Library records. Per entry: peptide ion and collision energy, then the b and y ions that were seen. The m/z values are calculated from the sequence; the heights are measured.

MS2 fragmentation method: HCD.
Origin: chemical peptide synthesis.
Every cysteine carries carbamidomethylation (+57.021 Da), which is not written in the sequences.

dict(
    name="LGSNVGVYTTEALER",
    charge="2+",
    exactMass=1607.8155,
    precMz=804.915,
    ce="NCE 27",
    x=np.array([171.113,175.119,258.145,304.162,372.188,410.214,417.246,471.256,488.283,491.746,528.278,541.280,569.791,617.325,619.325,627.346,676.346,718.373,719.862,748.373,790.409,819.421,891.457,982.484,1081.552,1121.547,1138.574,1192.584,1237.642,1305.668,1351.685,1434.711,1438.717,1495.739]),
    RelativeIntensity=np.array([0.050,0.064,0.033,0.045,0.156,0.001,0.037,0.272,0.085,0.004,0.050,0.001,0.001,0.051,0.010,0.073,0.006,0.103,0.006,0.004,0.015,0.246,0.005,0.659,0.150,0.018,1.000,0.003,0.116,0.001,0.017,0.001,0.005,0.012]),
    label=["b2","y1","b3","y2","b4","y7++","y3","b5","y4","y8++","b6","y9++","y10++","y5","y11++","b7","y12++","y6","y13++","y14++","b8","y7","b9","y8","y9","b11","y10","b12","y11","b13","y12","b14","y13","y14"]
)

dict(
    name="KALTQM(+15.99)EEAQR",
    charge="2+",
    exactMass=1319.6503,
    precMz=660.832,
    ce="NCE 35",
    x=np.array([175.119,200.139,313.223,374.215,503.257,632.300,779.335,907.394,1008.441,1121.526]),
    RelativeIntensity=np.array([0.539,0.383,0.541,0.707,0.366,0.587,0.366,0.343,1.000,0.453]),
    label=["y1","b2","b3","y3","y4","y5","y6","y7","y8","y9"]
)

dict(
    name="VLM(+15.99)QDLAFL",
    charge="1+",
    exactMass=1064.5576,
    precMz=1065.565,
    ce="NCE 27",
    x=np.array([279.170,360.195,488.254,603.281,706.377,716.365,787.402,853.412,934.470]),
    RelativeIntensity=np.array([0.042,0.203,0.144,0.640,0.162,0.584,1.000,0.084,0.645]),
    label=["y2","b3","b4","b5","y6","b6","b7","y7","b8"]
)

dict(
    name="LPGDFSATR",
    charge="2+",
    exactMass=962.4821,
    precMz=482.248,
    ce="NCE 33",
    x=np.array([175.119,211.144,268.166,276.167,347.204,383.193,425.706,434.236,581.304,696.331,753.353,850.405]),
    RelativeIntensity=np.array([0.089,0.089,0.016,0.024,0.028,0.014,1.000,0.096,0.149,0.130,0.448,0.187]),
    label=["y1","b2","b3","y2","y3","b4","y8++","y4","y5","y6","y7","y8"]
)

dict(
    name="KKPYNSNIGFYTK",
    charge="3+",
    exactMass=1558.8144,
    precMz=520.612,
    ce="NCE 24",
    x=np.array([129.102,147.113,248.160,257.197,259.160,279.650,308.160,316.182,354.250,359.698,364.703,411.224,416.719,421.724,465.240,473.261,501.772,517.313,522.261,558.292,575.306,603.793,615.314,631.356,652.320,656.838,707.362,716.367,718.388,728.398,832.431,842.441,929.473,945.515,1043.516,1149.605]),
    RelativeIntensity=np.array([0.124,0.051,0.067,0.038,0.003,0.009,0.012,0.012,0.002,0.040,0.052,0.075,0.134,0.014,0.053,0.247,0.026,0.021,0.007,0.105,0.028,0.002,1.000,0.035,0.116,0.021,0.034,0.072,0.027,0.223,0.094,0.083,0.056,0.005,0.010,0.002]),
    label=["b2++","y1","y2","b2","b4++","y4++","y5++","b5++","b3","b6++","y6++","y3","b7++","y7++","y8++","b8++","b9++","b4","y9++","y4","b10++","y10++","y5","b5","y11++","b11++","b12++","y12++","b6","y6","b7","y7","y8","b8","y9","b10"]
)

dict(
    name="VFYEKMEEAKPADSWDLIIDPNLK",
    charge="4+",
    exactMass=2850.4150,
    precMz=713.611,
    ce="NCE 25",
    x=np.array([147.113,247.144,260.197,350.205,374.240,406.747,410.207,463.289,471.293,539.250,586.320,604.615,628.305,642.957,657.359,680.652,685.353,699.404,718.347,769.863,812.488,906.419,925.572,927.428,963.933,1020.475,1040.599,1056.471,1077.017,1127.508]),
    RelativeIntensity=np.array([0.028,0.110,0.016,0.052,0.013,0.076,0.015,0.031,0.399,0.023,0.293,0.022,0.020,0.165,0.014,0.030,0.026,1.000,0.012,0.027,0.309,0.023,0.064,0.034,0.746,0.299,0.038,0.027,0.054,0.051]),
    label=["y1","b2","y2","y6++","y3","y7++","b3","y8++","y4","b4","y5","b15+++","b10++","b16+++","y11++","b17+++","y18+++","y6","b18+++","b13++","y7","b15++","y8","b7","b16++","b17++","y9","b8","b18++","b9"]
)

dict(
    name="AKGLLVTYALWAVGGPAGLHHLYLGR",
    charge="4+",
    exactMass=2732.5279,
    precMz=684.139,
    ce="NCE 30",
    x=np.array([175.119,200.139,232.140,345.224,411.900,430.907,448.248,459.276,482.937,483.329,508.288,533.301,568.642,582.397,606.337,608.858,617.346,621.372,644.377,645.857,674.368,683.445,723.902,758.431,759.420,852.460,895.490,917.545,1030.630,1065.595,1287.746]),
    RelativeIntensity=np.array([0.049,0.022,0.036,0.028,0.028,0.015,0.035,0.038,0.029,0.030,0.056,0.043,0.017,0.049,0.017,0.042,0.147,0.063,0.059,0.299,1.000,0.027,0.603,0.100,0.455,0.170,0.090,0.132,0.168,0.036,0.031]),
    label=["y1","b2","y2","y3","y11+++","y12+++","y7++","b9++","y14+++","b5","y4","y9++","y16+++","b6","y17+++","b11++","y11++","y5","b12++","y12++","y13++","b7","y14++","y6","y15++","y16++","y7","b9","b10","y9","b12"]
)

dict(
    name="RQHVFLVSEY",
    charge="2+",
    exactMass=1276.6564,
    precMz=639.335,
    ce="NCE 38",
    x=np.array([182.081,285.167,334.685,391.227,422.226,521.294,668.363,781.447,880.515,967.547]),
    RelativeIntensity=np.array([0.779,0.072,1.000,0.363,0.699,0.638,0.957,0.645,0.203,0.088]),
    label=["y1","b2","b5++","b6++","b3","b4","b5","b6","b7","b8"]
)

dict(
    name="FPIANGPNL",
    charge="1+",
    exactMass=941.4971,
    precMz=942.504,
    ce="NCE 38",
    x=np.array([245.128,246.145,343.198,358.213,400.219,429.250]),
    RelativeIntensity=np.array([1.000,0.250,0.437,0.197,0.179,0.288]),
    label=["b2","y2","y3","b3","y4","b4"]
)

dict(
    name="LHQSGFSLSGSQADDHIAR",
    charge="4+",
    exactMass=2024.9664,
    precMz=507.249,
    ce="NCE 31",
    x=np.array([175.119,246.156,251.150,306.167,335.669,338.165,357.172,359.240,363.680,386.183,399.199,463.228,466.241,479.243,496.299,506.744,523.262,535.255,578.771,611.326,635.313,638.301,670.331,678.829,726.353,757.363,797.390,870.447,925.449,926.435,1012.481,1069.502]),
    RelativeIntensity=np.array([0.095,0.112,0.139,0.049,0.018,0.026,0.021,0.087,0.026,0.018,0.117,0.100,0.028,0.047,0.136,0.211,0.116,0.509,1.000,0.098,0.127,0.030,0.192,0.036,0.233,0.313,0.285,0.040,0.034,0.032,0.019,0.019]),
    label=["y1","y2","b2","y5++","b6++","y9+++","y10+++","y3","y6++","y11+++","y7++","y8++","b4","b9++","y4","y9++","b5","y10++","y11++","y5","y12++","y18+++","b6","y13++","y6","b7","y7","b8","y8","b18++","y9","y10"]
)

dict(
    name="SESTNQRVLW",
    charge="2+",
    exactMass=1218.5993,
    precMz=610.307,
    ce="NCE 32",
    x=np.array([205.097,217.082,304.114,318.181,402.186,451.720,502.270,519.205,573.351,647.263,701.409,803.364,815.452,902.433,916.500,1003.532,1015.517]),
    RelativeIntensity=np.array([0.588,0.671,0.087,0.253,0.100,0.036,0.009,0.011,0.178,0.018,0.217,0.295,0.454,0.316,0.369,1.000,0.397]),
    label=["y1","b2","b3","y2","b7++","b8++","y8++","b5","y4","b6","y5","b7","y6","b8","y7","y8","b9"]
)

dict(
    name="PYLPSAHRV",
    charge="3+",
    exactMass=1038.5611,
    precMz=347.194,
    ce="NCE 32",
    x=np.array([118.086,206.127,241.645,261.123,274.187,285.161,333.688,374.207,411.246,471.260,482.283,569.315,666.368,779.452]),
    RelativeIntensity=np.array([0.040,0.173,0.044,0.587,0.126,0.043,0.570,0.279,0.364,0.071,0.498,0.994,1.000,0.026]),
    label=["y1","y3++","y4++","b2","y2","y5++","y6++","b3","y3","b4","y4","y5","y6","y7"]
)